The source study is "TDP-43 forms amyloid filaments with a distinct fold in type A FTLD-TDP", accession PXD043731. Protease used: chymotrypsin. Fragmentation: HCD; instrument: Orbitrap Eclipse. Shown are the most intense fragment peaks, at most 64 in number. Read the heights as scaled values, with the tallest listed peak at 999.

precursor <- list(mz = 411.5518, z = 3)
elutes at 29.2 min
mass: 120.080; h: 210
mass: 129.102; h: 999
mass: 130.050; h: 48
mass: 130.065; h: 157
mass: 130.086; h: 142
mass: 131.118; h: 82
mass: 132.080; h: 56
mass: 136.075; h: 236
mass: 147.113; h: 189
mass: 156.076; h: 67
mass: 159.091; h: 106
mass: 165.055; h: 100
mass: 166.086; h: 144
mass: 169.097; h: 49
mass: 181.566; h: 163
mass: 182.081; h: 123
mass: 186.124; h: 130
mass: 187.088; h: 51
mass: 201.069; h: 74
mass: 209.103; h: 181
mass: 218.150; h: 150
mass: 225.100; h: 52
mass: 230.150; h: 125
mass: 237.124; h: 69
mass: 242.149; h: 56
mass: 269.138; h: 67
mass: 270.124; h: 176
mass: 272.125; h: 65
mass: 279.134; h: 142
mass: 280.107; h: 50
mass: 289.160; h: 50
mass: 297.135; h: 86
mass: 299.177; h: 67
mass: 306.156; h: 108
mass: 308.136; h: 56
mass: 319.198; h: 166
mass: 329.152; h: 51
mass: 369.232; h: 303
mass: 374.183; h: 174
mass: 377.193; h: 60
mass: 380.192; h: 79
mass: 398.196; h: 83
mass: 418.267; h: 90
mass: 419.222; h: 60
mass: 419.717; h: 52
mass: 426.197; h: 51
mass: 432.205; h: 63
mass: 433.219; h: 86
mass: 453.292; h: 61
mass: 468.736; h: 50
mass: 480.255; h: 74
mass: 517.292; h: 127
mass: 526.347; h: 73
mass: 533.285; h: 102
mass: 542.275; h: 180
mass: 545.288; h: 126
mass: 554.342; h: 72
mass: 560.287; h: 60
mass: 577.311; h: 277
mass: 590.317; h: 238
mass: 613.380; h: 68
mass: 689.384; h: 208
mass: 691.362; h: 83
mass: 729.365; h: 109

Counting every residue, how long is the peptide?
The peptide is 11 residues long.

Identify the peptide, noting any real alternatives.
IQGKTYPAHAF
Est. probability: 99%

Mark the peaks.
136.08  immonium Y
120.08  immonium F
542.28  y5
374.18  y3
166.09  y1
237.12  y2
299.18  b3
560.29  y10²⁺
242.15  b2